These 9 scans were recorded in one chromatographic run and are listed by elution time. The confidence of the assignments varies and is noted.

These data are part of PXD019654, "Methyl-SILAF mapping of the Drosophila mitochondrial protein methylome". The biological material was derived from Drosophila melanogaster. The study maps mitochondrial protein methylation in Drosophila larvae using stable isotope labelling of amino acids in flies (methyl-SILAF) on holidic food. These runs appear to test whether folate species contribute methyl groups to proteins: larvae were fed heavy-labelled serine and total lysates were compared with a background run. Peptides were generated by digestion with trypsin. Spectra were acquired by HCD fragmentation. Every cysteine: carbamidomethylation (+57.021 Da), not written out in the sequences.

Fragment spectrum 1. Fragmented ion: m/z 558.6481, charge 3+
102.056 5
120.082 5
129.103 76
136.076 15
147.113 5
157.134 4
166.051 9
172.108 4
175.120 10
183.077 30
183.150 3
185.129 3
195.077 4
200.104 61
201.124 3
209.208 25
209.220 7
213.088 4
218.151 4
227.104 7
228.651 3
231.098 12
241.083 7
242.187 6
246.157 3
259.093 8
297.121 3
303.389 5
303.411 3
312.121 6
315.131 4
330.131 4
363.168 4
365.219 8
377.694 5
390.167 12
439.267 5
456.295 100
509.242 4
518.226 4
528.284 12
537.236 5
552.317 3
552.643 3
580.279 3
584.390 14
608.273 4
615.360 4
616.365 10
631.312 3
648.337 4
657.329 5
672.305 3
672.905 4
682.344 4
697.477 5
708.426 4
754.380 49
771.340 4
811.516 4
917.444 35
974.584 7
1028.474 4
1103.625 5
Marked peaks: y_1 +R = 175.120 | y_2 +A = 246.157 | y_4 +PL = 456.295 | y_4 2+ = 228.651 | y_5 +K = 584.390 | y_6 +L = 697.477 | y_7 +N = 811.516 | y_8 +Y = 974.584 | y_9 +E = 1103.625 | y_9 2+ = 552.317 | y_10 2+ +K = 616.365 | y_11 2+ +L = 672.905 | y_12 2+ +A = 708.426 | b_2 +EE = 259.093 | b_3 +A = 330.131 | y_4-NH3 = 439.267 | b_2-H2O = 241.083 | b_3-H2O = 312.121 | b_6-H2O = 682.344 | a_1 = 102.056 | a_2 = 231.098 | p-H2O 3+ = 552.643 | Imm-Y = 136.076
Leading candidate: EEALKEYNLKPLAR
Estimated probability: 99%

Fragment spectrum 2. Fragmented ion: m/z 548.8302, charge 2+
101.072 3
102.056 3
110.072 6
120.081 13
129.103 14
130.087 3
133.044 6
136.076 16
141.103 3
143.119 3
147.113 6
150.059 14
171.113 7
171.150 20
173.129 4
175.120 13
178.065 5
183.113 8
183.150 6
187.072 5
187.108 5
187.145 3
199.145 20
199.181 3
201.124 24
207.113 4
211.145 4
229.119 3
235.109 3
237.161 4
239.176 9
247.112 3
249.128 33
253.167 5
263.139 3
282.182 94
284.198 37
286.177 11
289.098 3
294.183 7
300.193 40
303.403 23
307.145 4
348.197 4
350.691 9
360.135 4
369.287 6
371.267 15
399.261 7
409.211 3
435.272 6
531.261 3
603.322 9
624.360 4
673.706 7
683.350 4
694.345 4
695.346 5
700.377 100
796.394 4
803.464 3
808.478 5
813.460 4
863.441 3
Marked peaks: y_1 +R = 175.120 | y_7 = 603.322 | y_8 +P = 700.377 | y_8 2+ = 350.691 | y_9 +L = 813.460 | b_2 +LG = 171.113 | b_3 +L = 284.198 | y_8-NH3 = 683.350 | a_2 = 143.119
Leading candidate: LGLLPGGGGTVR
Estimated probability: 80%
Other candidates: anything else (20%)

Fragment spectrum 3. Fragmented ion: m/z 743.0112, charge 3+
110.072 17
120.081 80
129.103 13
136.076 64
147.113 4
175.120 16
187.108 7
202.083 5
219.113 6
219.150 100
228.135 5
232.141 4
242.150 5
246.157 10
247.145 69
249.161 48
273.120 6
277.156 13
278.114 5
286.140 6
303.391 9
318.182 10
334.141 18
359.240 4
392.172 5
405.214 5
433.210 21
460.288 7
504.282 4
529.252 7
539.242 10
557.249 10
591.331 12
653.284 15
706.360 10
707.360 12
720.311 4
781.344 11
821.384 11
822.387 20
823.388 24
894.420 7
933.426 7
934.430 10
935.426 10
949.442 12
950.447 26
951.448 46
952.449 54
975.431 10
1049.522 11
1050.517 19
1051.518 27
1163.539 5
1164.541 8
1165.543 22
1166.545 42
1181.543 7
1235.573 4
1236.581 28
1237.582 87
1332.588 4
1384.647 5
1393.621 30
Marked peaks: y_1 +R = 175.120 | y_2 +G = 232.141 | y_3 +C = 392.172 | y_4 +F = 539.242 | y_5 +N = 653.284 | y_6 +Q = 781.344 | y_7 +L = 894.420 | y_10 +TGE = 1181.543 | y_12 +PD = 1393.621 | y_17 2+ = 975.431 | b_2 +LY = 277.156 | b_12 = 1332.588 | y_10-H2O = 1163.539 | a_2 = 249.161 | int NSA = 273.120 | Imm-H = 110.072 | Imm-F = 120.081 | Imm-Y = 136.076 | y_10-H2O isotope = 1164.541
Leading candidate: LYNSAFHPDTGELQNFCGR picked at isotope +1
Estimated probability: 95%

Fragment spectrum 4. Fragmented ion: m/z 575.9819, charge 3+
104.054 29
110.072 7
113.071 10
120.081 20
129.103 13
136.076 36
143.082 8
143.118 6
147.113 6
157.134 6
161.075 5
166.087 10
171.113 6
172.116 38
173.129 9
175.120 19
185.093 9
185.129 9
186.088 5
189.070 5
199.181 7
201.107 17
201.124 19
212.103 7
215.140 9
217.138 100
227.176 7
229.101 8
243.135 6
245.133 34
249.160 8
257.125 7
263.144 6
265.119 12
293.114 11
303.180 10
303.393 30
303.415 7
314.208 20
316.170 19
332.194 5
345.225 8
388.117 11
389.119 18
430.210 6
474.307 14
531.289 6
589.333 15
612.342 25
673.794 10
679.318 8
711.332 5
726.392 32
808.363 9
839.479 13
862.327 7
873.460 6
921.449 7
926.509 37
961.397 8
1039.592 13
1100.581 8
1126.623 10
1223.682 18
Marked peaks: y_1 +R = 175.120 | y_4 +VIS = 474.307 | y_5 +D = 589.333 | y_6 +H = 726.392 | y_7 +L = 839.479 | y_8 +S = 926.509 | y_9 +L = 1039.592 | y_10 +S = 1126.623 | y_11 +P = 1223.682 | y_11 2+ = 612.342 | b_2 +ML = 245.133 | b_3 +A = 316.170 | a_2 = 217.138 | int AA = 143.082 | int LA-CO = 157.134 | int SL-CO = 173.129 | int PS = 185.093 | int LA = 185.129 | int AN = 186.088 | int SL = 201.124 | int NP = 212.103 | int AAN = 257.125 | int LSL = 314.208 | Imm-M = 104.054 | Imm-H = 110.072
Leading candidate: MLAANPSLSLHDVISR picked at isotope +2
Estimated probability: 99%

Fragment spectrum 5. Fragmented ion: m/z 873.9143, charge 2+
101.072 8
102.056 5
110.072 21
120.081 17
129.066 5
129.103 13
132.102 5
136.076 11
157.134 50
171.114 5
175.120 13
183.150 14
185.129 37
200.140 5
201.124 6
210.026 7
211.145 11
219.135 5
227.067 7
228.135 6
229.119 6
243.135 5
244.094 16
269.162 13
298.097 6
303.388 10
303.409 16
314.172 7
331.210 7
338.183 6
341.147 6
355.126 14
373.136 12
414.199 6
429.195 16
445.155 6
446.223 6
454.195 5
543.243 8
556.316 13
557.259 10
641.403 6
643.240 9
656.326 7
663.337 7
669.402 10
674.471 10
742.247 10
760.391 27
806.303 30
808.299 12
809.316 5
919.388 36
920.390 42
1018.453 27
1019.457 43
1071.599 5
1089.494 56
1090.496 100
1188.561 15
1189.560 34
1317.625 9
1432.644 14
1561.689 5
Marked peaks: no ion series assigned
Leading candidate: no reliable match

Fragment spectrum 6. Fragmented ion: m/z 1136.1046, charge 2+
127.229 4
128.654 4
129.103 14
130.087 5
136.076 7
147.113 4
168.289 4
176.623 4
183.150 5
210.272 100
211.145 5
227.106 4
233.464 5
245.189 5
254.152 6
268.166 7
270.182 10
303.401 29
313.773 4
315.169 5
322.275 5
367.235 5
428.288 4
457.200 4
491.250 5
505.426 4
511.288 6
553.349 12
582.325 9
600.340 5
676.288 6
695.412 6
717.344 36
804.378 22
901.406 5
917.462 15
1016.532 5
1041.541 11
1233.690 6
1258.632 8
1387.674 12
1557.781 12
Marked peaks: y_1 +K = 147.113 | y_4 +DTQ = 491.250 | y_6 +PE = 717.344 | y_7 +S = 804.378 | y_8 +L = 917.462 | y_9 +V = 1016.532 | y_11 +NQ = 1258.632 | y_12 +E = 1387.674 | y_14 +GI = 1557.781 | b_7 = 600.340 | y_1-H2O = 129.103 | y_1-NH3 = 130.087 | b_3-H2O = 268.166 | b_4-H2O = 367.235 | b_6-H2O = 511.288 | b_7-H2O = 582.325 | b_8-H2O = 695.412 | int VGSA = 315.169
Leading candidate: LATVGSALGIENQVLSPEDTQK picked at isotope +1
Estimated probability: 90%

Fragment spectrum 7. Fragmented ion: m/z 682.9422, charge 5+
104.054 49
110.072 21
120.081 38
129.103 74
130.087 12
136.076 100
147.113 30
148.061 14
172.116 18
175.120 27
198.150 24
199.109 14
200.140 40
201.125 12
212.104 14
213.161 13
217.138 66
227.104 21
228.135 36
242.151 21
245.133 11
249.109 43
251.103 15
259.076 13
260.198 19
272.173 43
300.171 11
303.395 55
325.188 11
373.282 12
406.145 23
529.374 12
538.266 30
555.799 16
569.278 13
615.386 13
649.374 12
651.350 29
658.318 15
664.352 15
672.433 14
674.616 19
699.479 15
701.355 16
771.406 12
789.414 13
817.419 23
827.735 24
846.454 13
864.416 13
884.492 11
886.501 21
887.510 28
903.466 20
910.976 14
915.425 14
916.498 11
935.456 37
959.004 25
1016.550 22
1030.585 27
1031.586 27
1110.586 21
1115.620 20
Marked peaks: y_1 +K = 147.113 | y_4 +NNY = 538.266 | y_5 +L = 651.350 | b_2 +ML = 245.133 | b_7 = 817.419 | y_1-H2O = 129.103 | y_1-NH3 = 130.087 | a_2 = 217.138 | Imm-M = 104.054 | Imm-H = 110.072 | Imm-Y = 136.076
Leading candidate: MLSDKEIIYALHTHNVRPDSMGSYLNNYK picked at isotope +1
Estimated probability: 55%
Other candidates: anything else (45%)

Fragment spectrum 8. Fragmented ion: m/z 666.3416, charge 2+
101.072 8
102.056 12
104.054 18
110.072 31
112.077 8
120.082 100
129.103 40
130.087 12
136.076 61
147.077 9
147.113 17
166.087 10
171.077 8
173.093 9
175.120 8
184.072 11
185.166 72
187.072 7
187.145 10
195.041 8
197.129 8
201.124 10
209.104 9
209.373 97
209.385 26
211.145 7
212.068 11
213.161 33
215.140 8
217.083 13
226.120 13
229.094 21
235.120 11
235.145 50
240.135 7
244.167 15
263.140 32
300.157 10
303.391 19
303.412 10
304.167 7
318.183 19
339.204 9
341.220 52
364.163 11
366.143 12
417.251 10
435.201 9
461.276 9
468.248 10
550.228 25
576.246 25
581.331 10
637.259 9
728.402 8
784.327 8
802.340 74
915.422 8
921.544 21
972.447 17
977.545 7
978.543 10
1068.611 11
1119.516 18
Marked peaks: y_1 +F = 166.087 | y_5 = 576.246 | y_7 +PE = 802.340 | y_8 +I = 915.422 | y_9 +G = 972.447 | y_10 +F = 1119.516 | b_2 +VL = 213.161 | b_4 +FG = 417.251 | y_7-H2O = 784.327 | a_2 = 185.166 | int LFG = 318.183 | int PEH = 364.163 | int PEHA = 435.201 | int PEHAD = 550.228 | int PEHADS = 637.259 | Imm-E = 102.056 | Imm-H = 110.072 | Imm-F = 120.082
Leading candidate: VLFGIPEHADSF
Estimated probability: 99%

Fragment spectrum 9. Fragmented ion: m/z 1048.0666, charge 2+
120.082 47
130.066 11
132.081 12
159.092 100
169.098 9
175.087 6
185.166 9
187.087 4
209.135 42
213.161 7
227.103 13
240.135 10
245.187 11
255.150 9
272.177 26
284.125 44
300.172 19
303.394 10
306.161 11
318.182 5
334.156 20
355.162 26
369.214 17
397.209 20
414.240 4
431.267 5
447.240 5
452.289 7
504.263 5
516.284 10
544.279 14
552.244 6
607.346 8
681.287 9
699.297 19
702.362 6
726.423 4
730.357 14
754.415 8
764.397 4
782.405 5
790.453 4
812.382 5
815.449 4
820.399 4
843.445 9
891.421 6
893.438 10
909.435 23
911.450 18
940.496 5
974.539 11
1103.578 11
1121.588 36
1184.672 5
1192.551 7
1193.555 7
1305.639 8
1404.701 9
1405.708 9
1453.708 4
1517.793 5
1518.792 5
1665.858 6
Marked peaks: y_2 +LL = 245.187 | y_3 +W = 431.267 | y_8 = 974.539 | y_10 +PL = 1184.672 | b_2 +VL = 213.161 | b_5 +PAA = 452.289 | b_9 = 782.405 | b_10 +E = 911.450 | b_12 +PL = 1121.588 | b_15 +PEG = 1404.701 | b_16 +L = 1517.793 | b_9-H2O = 764.397 | b_10-H2O = 893.438 | b_12-H2O = 1103.578 | a_2 = 185.166 | a_9 = 754.415 | int PAA = 240.135 | int PEG = 284.125 | int GLF = 318.182 | int PAAD = 355.162 | int LPEG = 397.209 | int LFW = 447.240 | int GLFW = 504.263 | int PEGLF = 544.279 | int PLPEGL = 607.346 | int PEGLFW = 730.357 | Imm-F = 120.082 | Imm-W = 159.092 | b_15 isotope = 1405.708 | b_16 isotope = 1518.792
Leading candidate: VLPAADGGTEPLPEGLFWLL
Estimated probability: 90%